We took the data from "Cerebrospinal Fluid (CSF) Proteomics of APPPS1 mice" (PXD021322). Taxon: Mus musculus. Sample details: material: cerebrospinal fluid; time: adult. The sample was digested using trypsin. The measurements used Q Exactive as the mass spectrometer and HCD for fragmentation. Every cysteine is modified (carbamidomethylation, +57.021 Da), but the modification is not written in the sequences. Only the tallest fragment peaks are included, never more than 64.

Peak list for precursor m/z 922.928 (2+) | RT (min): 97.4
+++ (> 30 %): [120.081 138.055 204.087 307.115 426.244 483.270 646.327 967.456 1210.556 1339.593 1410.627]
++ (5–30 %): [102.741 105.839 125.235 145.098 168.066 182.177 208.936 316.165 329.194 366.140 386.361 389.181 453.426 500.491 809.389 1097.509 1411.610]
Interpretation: VSFTAENEGTYYGPPGR - 99%
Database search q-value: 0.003
Organism: Mus musculus
Observed mass: 1843.841 Da
Cleavage: one end was not made by the enzyme
Residues the ladder does not order: V1-T4, N7-E8, G9-T10, P15-R17
Assignments:
mz,ion
120.081,imm(F)
316.165,b3-H2O
329.194,y3
426.244,y4
483.270,y5
646.327,y6
809.389,y7
967.456,y9
1210.556,y11
1339.593,y12
1410.627,y13